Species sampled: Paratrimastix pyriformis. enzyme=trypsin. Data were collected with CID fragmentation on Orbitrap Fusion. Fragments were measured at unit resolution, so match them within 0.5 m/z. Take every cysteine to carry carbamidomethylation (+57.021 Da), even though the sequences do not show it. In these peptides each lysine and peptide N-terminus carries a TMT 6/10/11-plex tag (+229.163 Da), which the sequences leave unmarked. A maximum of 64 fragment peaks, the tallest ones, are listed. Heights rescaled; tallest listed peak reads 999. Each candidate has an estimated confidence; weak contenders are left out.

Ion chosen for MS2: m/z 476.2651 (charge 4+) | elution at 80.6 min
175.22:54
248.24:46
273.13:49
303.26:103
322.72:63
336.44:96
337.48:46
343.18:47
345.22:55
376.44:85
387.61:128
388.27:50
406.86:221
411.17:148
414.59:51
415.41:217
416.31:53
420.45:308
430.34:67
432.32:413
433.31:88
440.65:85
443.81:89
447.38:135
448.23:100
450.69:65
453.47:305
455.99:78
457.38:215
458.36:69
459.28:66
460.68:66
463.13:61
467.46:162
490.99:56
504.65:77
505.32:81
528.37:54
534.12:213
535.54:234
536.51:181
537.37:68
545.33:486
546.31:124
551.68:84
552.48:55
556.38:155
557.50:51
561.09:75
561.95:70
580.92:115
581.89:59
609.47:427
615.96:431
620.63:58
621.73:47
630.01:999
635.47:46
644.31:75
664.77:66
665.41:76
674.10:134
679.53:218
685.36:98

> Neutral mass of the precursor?
First m/z − 1.00728, then × 4: 1901.031 Da.

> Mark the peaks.
y1 175.22, y3 303.26, y11³⁺ 406.86, b9³⁺ 420.45, y4 432.32, y4 isotope 433.31, b10³⁺ 453.47, b2 457.38, b2 isotope 458.36, y5 545.33, y5 isotope 546.31, b3 556.38, b3 isotope 557.50, y10²⁺ 580.92, y11²⁺ 609.47, b9²⁺ 630.01, y12²⁺ 674.10, b10²⁺ 679.53, b4 685.36

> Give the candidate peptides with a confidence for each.
* LNVEGHELHVLEGAR [99%]

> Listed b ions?
b2, b3, b4, b9 and b10.

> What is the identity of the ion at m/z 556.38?
m/z 556.38 is labelled b3, which refers to the first 3 residues (LNV), charge 1+.

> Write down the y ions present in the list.
y1, y3, y4, y5, y10, y11 and y12.

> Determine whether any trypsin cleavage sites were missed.
It has none.